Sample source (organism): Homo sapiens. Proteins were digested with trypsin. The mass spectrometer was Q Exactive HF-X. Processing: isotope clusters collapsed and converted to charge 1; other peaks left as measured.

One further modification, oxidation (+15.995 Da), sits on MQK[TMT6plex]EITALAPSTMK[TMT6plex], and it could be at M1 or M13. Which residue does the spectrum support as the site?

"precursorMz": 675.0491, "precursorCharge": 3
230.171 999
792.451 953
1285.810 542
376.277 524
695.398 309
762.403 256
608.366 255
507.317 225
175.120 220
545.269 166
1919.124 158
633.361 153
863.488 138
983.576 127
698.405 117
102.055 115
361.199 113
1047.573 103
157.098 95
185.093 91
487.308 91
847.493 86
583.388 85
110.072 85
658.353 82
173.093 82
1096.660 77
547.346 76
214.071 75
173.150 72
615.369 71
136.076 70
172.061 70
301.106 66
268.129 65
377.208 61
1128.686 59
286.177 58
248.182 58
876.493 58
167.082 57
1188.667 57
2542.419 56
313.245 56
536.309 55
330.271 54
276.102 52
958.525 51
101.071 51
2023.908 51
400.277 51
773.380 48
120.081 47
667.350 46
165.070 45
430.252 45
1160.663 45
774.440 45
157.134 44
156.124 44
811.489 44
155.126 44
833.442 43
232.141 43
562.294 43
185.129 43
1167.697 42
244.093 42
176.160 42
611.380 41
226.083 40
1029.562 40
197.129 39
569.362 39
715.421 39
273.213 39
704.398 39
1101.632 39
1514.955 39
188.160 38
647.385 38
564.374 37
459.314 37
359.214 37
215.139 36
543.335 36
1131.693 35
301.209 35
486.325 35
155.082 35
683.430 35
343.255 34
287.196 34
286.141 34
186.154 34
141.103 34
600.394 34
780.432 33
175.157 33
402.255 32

The evidence from y4 at 695.398, b4 at 762.403 and y5 at 792.451 fits M1 and not M13. The modified site is M1, giving M[Oxidation]QK[TMT6plex]EITALAPSTMK[TMT6plex].

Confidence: 99%
Identified fragments: 101.071 imm. Q, 102.055 imm. E, 230.171 cleaved tag, 268.129 internal-PST-18, 276.102 b2, 286.141 internal-PST, 286.177 internal-ITA, 376.277 y1, 507.317 y2, 569.362 b3-64, 600.394 internal-K[TMT6plex]EI, 608.366 y3, 615.369 internal-QK[TMT6plex]E, 633.361 b3, 695.398 y4, 698.405 b4-64, 762.403 b4, 774.440 y5-18, 792.451 y5, 811.489 b5-64, 863.488 y6, 958.525 b6-18, 983.576 b7-64, 1029.562 b7-18, 1047.573 b7, 1096.660 b8-64, 1160.663 b8, 1167.697 b9-64